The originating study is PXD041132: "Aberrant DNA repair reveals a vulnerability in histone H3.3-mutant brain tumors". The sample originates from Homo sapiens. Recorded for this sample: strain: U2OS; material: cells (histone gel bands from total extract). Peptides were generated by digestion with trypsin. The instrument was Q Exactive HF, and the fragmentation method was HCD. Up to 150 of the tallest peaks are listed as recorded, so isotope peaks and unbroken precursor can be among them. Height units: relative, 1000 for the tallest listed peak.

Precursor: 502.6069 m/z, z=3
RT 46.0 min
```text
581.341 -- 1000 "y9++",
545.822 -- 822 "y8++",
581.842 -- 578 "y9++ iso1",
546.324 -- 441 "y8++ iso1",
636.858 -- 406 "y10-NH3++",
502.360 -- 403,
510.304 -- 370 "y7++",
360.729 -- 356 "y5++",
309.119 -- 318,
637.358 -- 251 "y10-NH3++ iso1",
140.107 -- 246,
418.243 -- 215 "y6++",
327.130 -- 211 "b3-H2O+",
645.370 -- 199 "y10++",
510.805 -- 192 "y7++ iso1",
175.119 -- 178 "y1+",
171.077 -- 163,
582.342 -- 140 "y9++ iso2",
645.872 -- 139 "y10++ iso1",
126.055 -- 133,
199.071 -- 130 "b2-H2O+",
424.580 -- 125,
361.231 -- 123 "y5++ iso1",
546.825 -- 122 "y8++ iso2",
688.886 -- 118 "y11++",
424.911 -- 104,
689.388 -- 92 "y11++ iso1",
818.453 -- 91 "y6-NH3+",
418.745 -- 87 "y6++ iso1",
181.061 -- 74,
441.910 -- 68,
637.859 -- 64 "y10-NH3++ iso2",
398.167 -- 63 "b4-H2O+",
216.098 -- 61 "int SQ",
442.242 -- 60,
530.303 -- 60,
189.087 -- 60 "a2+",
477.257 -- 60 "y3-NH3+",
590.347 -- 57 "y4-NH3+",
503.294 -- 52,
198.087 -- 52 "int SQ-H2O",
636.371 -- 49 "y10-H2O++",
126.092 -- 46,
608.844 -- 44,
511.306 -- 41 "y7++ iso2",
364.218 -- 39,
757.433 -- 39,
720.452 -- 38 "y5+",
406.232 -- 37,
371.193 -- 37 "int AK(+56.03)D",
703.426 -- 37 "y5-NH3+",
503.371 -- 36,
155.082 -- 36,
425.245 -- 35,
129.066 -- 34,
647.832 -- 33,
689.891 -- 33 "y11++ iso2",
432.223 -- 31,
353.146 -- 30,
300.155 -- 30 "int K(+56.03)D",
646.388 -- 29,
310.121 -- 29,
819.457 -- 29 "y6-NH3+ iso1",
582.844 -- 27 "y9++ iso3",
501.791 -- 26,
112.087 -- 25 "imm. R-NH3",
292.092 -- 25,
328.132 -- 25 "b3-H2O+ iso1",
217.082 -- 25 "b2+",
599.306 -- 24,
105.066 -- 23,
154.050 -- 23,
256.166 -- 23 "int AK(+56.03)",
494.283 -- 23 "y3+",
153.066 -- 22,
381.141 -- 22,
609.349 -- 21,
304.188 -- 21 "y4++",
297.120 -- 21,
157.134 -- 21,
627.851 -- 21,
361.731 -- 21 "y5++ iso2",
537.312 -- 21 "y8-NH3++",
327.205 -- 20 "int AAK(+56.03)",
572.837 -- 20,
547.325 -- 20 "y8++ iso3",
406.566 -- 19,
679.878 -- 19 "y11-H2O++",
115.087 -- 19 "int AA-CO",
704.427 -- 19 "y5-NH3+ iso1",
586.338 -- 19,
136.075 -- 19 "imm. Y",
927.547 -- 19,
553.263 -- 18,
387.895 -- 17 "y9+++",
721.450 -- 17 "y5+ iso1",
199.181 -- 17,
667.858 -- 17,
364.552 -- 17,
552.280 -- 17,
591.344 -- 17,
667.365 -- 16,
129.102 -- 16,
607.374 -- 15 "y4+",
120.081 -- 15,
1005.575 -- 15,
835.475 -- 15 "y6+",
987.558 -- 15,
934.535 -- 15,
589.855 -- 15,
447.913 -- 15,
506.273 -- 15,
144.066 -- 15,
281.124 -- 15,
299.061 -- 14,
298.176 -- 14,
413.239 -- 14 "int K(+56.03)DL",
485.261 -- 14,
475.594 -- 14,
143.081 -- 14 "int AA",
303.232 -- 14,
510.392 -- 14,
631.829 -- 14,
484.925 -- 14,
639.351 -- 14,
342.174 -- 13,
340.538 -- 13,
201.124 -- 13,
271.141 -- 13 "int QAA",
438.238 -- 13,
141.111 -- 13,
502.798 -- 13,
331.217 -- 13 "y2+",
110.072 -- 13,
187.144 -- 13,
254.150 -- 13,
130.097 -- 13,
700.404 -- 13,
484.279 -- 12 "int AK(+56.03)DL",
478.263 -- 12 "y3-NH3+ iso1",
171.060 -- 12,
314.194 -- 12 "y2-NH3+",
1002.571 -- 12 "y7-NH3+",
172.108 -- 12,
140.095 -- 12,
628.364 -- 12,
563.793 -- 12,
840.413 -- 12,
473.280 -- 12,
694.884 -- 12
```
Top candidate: ESQAAK(+56.03)DLLYRR
Confidence: 90%
PTMs: propionylation on K6
Elemental formula: C65H108N20O21
Theoretical neutral mass: 1504.7998 Da
Mass error: -0.6 ppm
Explained intensity: 70%
Cleavages seen: 11 of 11
Taxon: Homo sapiens
Neutral mass: 1504.799 Da
Stretches of unproven order: none